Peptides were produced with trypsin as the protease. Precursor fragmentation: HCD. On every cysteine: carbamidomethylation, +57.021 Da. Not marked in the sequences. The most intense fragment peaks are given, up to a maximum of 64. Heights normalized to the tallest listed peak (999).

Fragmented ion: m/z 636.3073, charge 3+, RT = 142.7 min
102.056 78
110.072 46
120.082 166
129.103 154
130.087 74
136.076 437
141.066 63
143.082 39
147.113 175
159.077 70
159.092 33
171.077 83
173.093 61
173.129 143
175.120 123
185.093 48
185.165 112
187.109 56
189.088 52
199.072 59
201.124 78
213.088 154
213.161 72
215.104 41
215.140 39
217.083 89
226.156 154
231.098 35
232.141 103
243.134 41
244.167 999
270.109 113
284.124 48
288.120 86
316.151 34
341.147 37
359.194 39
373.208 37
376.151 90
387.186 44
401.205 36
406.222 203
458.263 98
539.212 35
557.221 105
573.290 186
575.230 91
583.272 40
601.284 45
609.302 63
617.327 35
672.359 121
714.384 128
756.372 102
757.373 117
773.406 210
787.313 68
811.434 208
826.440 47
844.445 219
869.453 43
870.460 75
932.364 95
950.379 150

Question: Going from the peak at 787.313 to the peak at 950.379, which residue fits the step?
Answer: A gap of 163.066 fits tyrosine (Y), residue mass 163.063.

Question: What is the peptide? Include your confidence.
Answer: N(deam)TGTEAPDYLATVDVDPK
Posterior probability: 0.99

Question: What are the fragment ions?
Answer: E immonium = 102.056, y1-H2O = 129.103, y1-NH3 = 130.087, Y immonium = 136.076, internal-TG-H2O = 141.066, y1 = 147.113, internal-TG = 159.077, internal-AT = 173.093, internal-TV-CO = 173.129, internal-PD-CO = 185.093, internal-VD-CO = 187.109, a2 = 189.088, b2-H2O = 199.072, internal-TV = 201.124, internal-PD = 213.088, internal-VD = 215.104, b2 = 217.083, y2-H2O = 226.156, internal-TE = 231.098, y2 = 244.167, internal-GTE-H2O = 270.109, internal-APD = 284.124, internal-GTE = 288.120, internal-TVD = 316.151, y3 = 359.194, internal-PDY = 376.151, internal-ATVD = 387.186, y4 = 458.263, b6-H2O = 557.221, y5 = 573.290, b6 = 575.230, y11-H2O^2 = 609.302, y6 = 672.359, y7 = 773.406, b8 = 787.313, y8-H2O = 826.440, y8 = 844.445, b9-H2O = 932.364, b9 = 950.379

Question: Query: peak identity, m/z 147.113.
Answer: The signal at m/z 147.113 is annotated y1: the last residue (K), charge 1+.

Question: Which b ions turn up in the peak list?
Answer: b2, b6, b8 and b9.